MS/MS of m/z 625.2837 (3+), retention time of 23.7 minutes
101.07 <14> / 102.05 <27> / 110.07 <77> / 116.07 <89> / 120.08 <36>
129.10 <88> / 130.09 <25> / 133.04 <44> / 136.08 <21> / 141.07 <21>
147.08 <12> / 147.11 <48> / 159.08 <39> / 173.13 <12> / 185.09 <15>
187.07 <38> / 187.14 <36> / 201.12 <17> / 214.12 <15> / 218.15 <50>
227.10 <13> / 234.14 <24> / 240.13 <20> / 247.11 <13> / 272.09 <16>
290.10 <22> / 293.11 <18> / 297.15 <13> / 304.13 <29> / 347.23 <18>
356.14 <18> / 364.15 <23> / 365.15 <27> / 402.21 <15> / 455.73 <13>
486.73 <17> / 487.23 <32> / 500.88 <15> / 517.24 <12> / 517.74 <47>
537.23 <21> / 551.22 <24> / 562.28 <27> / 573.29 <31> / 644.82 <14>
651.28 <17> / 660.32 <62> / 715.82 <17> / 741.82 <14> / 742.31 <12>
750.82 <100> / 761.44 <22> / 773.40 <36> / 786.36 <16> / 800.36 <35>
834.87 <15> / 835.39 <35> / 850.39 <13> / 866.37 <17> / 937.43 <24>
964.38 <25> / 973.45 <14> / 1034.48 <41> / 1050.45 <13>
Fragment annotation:
147.11	y1 +K
218.15	y2 +A
573.29	y5 +PEE
660.32	y6 +S
773.40	y7 +L
455.73	y8++ +H
715.82	y12++
187.07	b2 +GE
964.38	b8
551.22	b9++ +H
651.28	b11++ +LS
129.10	y1-H2O
130.09	y1-NH3
201.12	y2-NH3
835.39	y14-H2O++
159.08	a2
937.43	precursor++
356.14	PEE internal
102.05	Imm-E
110.07	Imm-H
120.08	Imm-F
Best hit: GEEKEEFDHLSPEEAK
Estimated confidence: secure
Could also be: n/a
Precursor error: -4.5 ppm
Share of listed intensity explained: 42%
Bond coverage: 8 of 15
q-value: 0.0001
Source protein: Reticulocalbin-3 (LOC116294961, A0A6P8HQ76)
Location: 56-71

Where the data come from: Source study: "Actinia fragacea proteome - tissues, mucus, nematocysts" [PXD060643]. The sample was obtained from Actinia fragacea. The sample: extract: SDT buffer protein extract, trypsin digest. Digestion protease: trypsin. The mass spectrometer used was Q Exactive HF, with HCD as the fragmentation method.